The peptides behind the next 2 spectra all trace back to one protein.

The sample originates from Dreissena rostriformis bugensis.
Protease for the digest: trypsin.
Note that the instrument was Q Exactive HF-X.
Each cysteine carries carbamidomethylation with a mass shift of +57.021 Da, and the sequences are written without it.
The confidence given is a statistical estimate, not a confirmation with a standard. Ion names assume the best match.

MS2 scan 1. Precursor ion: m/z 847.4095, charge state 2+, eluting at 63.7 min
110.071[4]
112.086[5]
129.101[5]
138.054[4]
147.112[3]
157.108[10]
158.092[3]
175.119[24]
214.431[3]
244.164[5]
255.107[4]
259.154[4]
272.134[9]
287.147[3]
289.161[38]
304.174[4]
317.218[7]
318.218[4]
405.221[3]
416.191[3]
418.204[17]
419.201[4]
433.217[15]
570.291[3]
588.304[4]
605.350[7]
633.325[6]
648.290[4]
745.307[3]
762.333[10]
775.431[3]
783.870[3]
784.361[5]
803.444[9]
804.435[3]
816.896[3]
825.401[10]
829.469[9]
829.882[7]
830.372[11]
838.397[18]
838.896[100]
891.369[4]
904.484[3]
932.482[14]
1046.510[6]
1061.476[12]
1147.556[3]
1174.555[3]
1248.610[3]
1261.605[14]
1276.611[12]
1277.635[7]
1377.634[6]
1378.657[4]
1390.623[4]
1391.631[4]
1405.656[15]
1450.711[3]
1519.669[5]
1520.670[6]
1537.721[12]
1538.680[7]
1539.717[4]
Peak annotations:
- 112.086: R-NH3 immonium
- 157.108: y1-H2O+
- 158.092: y1-NH3+
- 175.119: y1+
- 272.134: y2-NH3+
- 287.147: b2-NH3+
- 289.161: y2+
- 304.174: b2+
- 405.221: a3+
- 416.191: b3-NH3+
- 418.204: y3+
- 433.217: b3+
- 633.325: b5+
- 648.290: y5+
- 745.307: y6-NH3+
- 762.333: y6+
- 803.444: b7+
- 838.397: parent-H2O++
- 838.896: parent-NH3++
- 891.369: y7+
- 904.484: a8+
- 932.482: b8+
- 1046.510: b9+
- 1061.476: y9+
- 1147.556: b10+
- 1174.555: y10+
- 1248.610: a11+
- 1261.605: y11+
- 1276.611: b11+
- 1390.623: y12+
- 1391.631: y12+ isotope
- 1405.656: b12+
- 1519.669: b13+
- 1520.670: y13-NH3+
- 1537.721: y13+
Possible sequences: {"RFESIGLENTEENR": 0.99}

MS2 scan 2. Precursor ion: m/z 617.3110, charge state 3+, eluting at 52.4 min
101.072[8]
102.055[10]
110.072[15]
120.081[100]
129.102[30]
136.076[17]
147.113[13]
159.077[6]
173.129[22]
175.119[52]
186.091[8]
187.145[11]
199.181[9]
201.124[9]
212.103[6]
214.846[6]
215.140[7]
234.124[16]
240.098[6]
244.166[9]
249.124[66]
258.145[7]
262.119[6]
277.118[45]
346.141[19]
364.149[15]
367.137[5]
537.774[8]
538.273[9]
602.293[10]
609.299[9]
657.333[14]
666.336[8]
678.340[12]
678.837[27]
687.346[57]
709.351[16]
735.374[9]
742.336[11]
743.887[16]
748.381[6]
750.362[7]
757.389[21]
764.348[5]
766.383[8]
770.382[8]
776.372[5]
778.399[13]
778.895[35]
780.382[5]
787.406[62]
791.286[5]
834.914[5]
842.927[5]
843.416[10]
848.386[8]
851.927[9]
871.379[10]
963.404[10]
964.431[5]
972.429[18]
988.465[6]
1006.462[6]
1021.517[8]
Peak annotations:
- 102.055: E immonium
- 120.081: F immonium
- 173.129: internal SI-CO
- 175.119: y1+
- 201.124: internal SI
- 244.166: y3++
- 249.124: a2+
- 258.145: internal SIG
- 277.118: b2+
- 346.141: b3-H2O+
- 364.149: b3+
- 537.774: y8++
- 538.273: y8++ isotope
- 602.293: y9++
- 678.340: y11-H2O++
- 678.837: y11-NH3++
- 687.346: y11++
- 735.374: y12-NH3++
- 743.887: y12++
- 778.399: y13-H2O++
- 778.895: y13-NH3++
- 787.406: y13++
- 842.927: y14-H2O++
- 843.416: y14-NH3++
- 851.927: y14++
Possible sequences: {"FESIGLENTEENRRR": 0.99}

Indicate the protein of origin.
Fructose-bisphosphate aldolase (DPMN_014595, A0A9D4N9G8, Dreissena polymorpha).

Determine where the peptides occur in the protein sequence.
RFESIGLENTEENR (43-56), FESIGLENTEENRRR (44-58).

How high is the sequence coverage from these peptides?
Of 365 residues, they cover 16 (4%).